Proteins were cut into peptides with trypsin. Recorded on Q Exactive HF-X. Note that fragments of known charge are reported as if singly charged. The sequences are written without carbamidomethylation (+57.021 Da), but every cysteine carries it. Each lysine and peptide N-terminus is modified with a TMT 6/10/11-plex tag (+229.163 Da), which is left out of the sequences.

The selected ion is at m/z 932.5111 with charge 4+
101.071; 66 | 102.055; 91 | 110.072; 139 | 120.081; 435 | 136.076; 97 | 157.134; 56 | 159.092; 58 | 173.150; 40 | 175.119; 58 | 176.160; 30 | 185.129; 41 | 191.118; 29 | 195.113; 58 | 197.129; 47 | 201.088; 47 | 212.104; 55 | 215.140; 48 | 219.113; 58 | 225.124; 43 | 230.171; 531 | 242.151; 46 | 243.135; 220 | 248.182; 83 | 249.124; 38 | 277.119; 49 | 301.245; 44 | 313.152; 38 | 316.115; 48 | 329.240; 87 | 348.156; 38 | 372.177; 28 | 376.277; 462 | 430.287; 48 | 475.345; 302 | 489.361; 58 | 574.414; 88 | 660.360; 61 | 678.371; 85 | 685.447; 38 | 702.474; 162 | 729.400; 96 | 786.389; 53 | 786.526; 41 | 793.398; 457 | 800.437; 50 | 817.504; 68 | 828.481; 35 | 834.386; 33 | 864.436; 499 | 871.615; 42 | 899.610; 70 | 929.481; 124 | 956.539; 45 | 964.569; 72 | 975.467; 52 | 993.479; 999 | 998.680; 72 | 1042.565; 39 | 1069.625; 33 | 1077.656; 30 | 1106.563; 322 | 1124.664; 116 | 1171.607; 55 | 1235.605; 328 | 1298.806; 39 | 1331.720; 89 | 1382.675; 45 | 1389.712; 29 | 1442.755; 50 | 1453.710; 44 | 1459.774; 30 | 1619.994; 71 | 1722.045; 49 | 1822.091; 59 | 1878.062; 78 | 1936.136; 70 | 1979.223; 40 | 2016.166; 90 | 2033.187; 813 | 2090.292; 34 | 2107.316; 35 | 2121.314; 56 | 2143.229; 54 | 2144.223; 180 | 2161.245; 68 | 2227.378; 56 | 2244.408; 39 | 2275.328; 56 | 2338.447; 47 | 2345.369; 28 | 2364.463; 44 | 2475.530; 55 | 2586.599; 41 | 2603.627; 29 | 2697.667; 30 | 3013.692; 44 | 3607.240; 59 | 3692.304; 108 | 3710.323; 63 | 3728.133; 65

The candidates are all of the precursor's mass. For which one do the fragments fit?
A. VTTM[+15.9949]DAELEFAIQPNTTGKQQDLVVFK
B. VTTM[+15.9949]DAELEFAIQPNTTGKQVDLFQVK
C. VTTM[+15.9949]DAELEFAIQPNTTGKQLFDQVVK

VTTM[+15.9949]DAELEFAIQPNTTGKQLFDQVVK, choice C.

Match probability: 99%
Peak identities: immonium Q 101.071; immonium E 102.055; immonium F 120.081; int. AI-CO 157.134; int. AI 185.129; int. FA-CO 191.118; int. AE 201.088; int. PN 212.104; int. EL-CO 215.140; int. FA 219.113; int. EL-H2O 225.124; tag ion 230.171; int. IQ 242.151; int. EL 243.135; int. EF-CO 249.124; int. EF 277.119; a1 301.245; int. PNT 313.152; int. DAE 316.115; b1 329.240; int. EFA 348.156; int. ELE 372.177; y1 376.277; b2 430.287; y2 475.345; y3 574.414; b4-H2O 660.360; b4 678.371; y4-NH3 685.447; y4 702.474; b5-CH4SO 729.400; b5 793.398; b6-CH4SO 800.437; y5 817.504; int. PNTTGK 828.481; b6 864.436; b7-CH4SO 929.481; y6 964.569; b7-H2O 975.467; b7 993.479; b8-CH4SO 1042.565; y7 1077.656; b8 1106.563; b9-CH4SO 1171.607; b9 1235.605; b10 1382.675; b11-CH4SO 1389.712; b11 1453.710; y10 1619.994; y12 1822.091; y13 1936.136; y14-NH3 2016.166; y14 2033.187; y15-H2O 2143.229; y15-NH3 2144.223; y15 2161.245; y17 2345.369